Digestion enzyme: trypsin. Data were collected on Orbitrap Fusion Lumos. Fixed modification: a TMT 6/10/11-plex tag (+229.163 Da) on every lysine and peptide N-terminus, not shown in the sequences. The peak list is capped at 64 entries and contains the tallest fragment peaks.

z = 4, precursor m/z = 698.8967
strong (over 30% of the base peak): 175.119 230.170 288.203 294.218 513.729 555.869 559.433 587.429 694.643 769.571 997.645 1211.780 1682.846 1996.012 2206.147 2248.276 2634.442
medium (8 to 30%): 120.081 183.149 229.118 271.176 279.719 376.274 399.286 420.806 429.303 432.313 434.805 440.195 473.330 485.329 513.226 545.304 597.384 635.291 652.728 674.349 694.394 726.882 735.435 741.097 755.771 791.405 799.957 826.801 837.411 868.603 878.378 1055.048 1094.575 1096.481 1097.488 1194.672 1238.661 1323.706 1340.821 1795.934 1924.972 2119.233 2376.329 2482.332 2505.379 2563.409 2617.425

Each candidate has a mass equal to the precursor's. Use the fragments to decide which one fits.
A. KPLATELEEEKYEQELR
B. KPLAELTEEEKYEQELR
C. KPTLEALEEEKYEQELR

Answer: B

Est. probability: 0.99
Peak annotations:
- y1, 175.12
- intact tag, 230.17
- y2-NH3, 271.18
- y2, 288.20
- b1²⁺, 294.22
- b3²⁺, 399.29
- b4²⁺, 434.81
- y4, 545.30
- b6²⁺, 555.87
- a1, 559.43
- b1, 587.43
- b7-H2O²⁺, 597.38
- b11³⁺, 652.73
- y5, 674.35
- precursor-H2O⁴⁺, 694.39
- precursor-NH3⁴⁺, 694.64
- y9²⁺, 726.88
- b9²⁺, 735.44
- a3, 769.57
- y10²⁺, 791.41
- b10²⁺, 799.96
- y6, 837.41
- b4, 868.60
- b5, 997.65
- y15²⁺, 1055.05
- y16-H2O²⁺, 1094.58
- y7, 1194.67
- b7, 1211.78
- y8, 1323.71
- b8, 1340.82
- y11, 1682.85
- y12, 1795.93
- y13, 1924.97
- y14, 1996.01
- b12, 2119.23
- y16, 2206.15
- b13, 2248.28
- b14, 2376.33
- b15, 2505.38